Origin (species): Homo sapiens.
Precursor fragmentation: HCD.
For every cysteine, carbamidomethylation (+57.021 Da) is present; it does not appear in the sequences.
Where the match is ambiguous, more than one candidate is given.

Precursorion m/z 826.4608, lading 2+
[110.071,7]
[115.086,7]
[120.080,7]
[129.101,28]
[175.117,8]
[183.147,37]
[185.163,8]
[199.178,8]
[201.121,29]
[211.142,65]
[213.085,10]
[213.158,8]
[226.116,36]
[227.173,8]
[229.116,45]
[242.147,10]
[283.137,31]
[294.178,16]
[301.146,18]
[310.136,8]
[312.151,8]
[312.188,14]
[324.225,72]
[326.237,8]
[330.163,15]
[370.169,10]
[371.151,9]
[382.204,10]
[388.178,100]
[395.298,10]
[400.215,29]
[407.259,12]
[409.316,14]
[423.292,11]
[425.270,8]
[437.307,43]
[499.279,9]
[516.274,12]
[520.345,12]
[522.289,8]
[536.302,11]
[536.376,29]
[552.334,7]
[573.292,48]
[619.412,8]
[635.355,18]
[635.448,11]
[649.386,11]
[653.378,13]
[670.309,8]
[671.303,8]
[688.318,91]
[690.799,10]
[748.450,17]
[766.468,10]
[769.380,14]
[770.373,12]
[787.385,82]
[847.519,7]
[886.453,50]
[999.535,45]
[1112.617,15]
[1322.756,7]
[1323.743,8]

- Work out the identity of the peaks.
  m/z 388.178: y4
m/z 516.274: y5
m/z 573.292: y6
m/z 688.318: y7
m/z 787.385: y8
m/z 886.453: y9
m/z 999.535: y10
m/z 1112.617: y11
m/z 1322.756: y13
m/z 229.116: b2
m/z 330.163: b3
m/z 653.378: b6
m/z 766.468: b7
m/z 370.169: y4-H2O
m/z 371.151: y4-NH3
m/z 670.309: y7-H2O
m/z 769.380: y8-H2O
m/z 312.151: b3-H2O
m/z 522.289: b5-H2O
m/z 748.450: b7-H2O
m/z 847.519: b8-H2O
m/z 201.121: a2
m/z 183.147: int(PL-CO)
m/z 185.163: int(LV-CO)
m/z 199.178: int(LL-CO)
m/z 211.142: int(PL)
m/z 213.158: int(LV)
m/z 226.116: int(PQ)
m/z 227.173: int(LL)
m/z 283.137: int(PQG)
m/z 294.178: int(TPL-H2O)
m/z 301.146: int(N(deam)GK)
m/z 312.188: int(TPL)
m/z 324.225: int(PLL)
m/z 400.215: int(VN(deam)GK)
m/z 425.270: int(TPLL)
m/z 437.307: int(PLLL)
m/z 536.376: int(PLLLV)

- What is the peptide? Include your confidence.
  * VETPLLLVVN(deam)GKPQGS [almost certain, 99%]

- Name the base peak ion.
  Identity of m/z 388.178: y4 - the last 4 residues (PQGS), charge 1+.

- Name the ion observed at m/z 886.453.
  For m/z 886.453, the assignment is y9: the last 9 residues (VVNGKPQGS), charge 1+.

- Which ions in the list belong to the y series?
  y4, y5, y6, y7, y8, y9, y10, y11 and y13.